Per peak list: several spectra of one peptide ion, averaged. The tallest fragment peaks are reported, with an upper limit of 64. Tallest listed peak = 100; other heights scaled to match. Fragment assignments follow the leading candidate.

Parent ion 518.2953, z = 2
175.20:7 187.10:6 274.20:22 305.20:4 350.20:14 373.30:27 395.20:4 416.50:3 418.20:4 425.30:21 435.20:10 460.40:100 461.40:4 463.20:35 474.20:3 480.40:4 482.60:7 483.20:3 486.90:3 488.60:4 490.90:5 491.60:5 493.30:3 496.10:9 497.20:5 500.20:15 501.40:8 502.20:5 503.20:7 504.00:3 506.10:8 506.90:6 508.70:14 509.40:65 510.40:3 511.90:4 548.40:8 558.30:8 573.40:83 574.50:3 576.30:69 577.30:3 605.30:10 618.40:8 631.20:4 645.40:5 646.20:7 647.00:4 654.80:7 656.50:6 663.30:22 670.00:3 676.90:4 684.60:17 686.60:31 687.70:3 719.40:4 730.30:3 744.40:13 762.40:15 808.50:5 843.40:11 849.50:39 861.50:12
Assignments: y1 = 175.20 | b2 = 187.10 | y2 = 274.20 | b3 = 350.20 | y3 = 373.30 | y7^2+ = 425.30 | a4 = 435.20 | y4 = 460.40 | y4 isotope = 461.40 | b4 = 463.20 | parent-H2O^2+ = 509.40 | b5-H2O = 558.30 | y5 = 573.40 | y5 isotope = 574.50 | b5 = 576.30 | b5 isotope = 577.30 | b6-H2O = 645.40 | b6 = 663.30 | y6 = 686.60 | y6 isotope = 687.70 | b7-H2O = 744.40 | b7 = 762.40 | b8-H2O = 843.40 | y7 = 849.50 | b8 = 861.50
Best candidate: GEYLLSVVR
Confidence in the match: near certain
Calculated mass: 1034.5760 Da
Intensity explained: 73%
Bond coverage: 7 of 8
Protein match: Chromodomain helicase hrp1 (hrp1, Q9US25)
Residues whose order the peaks leave open: G1-E2

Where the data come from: Source species: Schizosaccharomyces pombe. The fragments were produced by CID. The fragment scans are low resolution (about ±0.5 m/z).